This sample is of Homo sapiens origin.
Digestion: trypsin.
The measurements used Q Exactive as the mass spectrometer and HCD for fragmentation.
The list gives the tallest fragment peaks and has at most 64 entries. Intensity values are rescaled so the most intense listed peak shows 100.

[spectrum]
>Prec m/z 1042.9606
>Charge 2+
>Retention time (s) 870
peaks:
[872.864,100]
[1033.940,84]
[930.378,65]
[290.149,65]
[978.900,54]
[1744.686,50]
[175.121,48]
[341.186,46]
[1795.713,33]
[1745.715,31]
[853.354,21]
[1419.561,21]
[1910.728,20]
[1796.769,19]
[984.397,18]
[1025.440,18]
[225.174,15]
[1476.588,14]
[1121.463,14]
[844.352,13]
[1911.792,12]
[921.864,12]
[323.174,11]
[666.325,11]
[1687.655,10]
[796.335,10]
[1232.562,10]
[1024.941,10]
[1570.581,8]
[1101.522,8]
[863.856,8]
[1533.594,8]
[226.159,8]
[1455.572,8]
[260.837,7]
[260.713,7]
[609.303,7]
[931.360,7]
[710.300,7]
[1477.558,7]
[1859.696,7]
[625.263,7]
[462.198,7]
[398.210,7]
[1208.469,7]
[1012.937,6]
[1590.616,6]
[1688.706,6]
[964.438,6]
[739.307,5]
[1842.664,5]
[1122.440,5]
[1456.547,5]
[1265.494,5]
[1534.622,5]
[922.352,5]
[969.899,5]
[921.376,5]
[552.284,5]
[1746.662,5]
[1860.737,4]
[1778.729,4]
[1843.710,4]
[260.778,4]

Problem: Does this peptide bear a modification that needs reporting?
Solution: The answer is no.

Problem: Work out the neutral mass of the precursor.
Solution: In daltons, 2083.907, from (m/z − 1.00728) × 2.

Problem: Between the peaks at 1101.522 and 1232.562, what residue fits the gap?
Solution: Gap 131.040: methionine (M), residue mass 131.040.

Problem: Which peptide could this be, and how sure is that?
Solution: KPDGPGGGPGGSHMGGNYGDDR - 99%

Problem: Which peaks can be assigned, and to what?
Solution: 872.864 -> y19^2; 1033.940 -> prec-H2O^2; 930.378 -> y20^2; 290.149 -> y2; 978.900 -> y21^2; 1744.686 -> y19; 175.121 -> y1; 341.186 -> b3; 1795.713 -> b20; 853.354 -> y8; 1419.561 -> y14; 984.397 -> y9; 1476.588 -> y15; 1121.463 -> y10; 844.352 -> y18^2; 921.864 -> y20-NH3^2; 323.174 -> b3-H2O; 666.325 -> b8; 1687.655 -> y18; 796.335 -> y7; 1232.562 -> b14; 1101.522 -> b13; 863.856 -> y19-H2O^2; 1533.594 -> y16; 226.159 -> b2; 609.303 -> b7; 710.300 -> y14^2; 625.263 -> y5; 462.198 -> y4; 398.210 -> b4; 1208.469 -> y11; 1590.616 -> y17; 964.438 -> b12; 739.307 -> y6; 1265.494 -> y12; 969.899 -> y21-H2O^2; 921.376 -> y20-H2O^2; 552.284 -> b6; 1778.729 -> b20-NH3

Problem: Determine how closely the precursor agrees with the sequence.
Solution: Calculated m/z 1042.9456 implies an error of +14.4 ppm.

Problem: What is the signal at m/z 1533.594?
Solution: Ion y16 is the peak at m/z 1533.594: the last 16 residues (GGPGGSHMGGNYGDDR), charge 1+.

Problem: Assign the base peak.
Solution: You are looking at y19^2 at m/z 872.864, which corresponds to the last 19 residues (GPGGGPGGSHMGGNYGDDR), charge 2+.

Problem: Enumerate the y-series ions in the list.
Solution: y1, y2, y4, y5, y6, y7, y8, y9, y10, y11, y12, y14, y15, y16, y17, y18, y19, y20 and y21.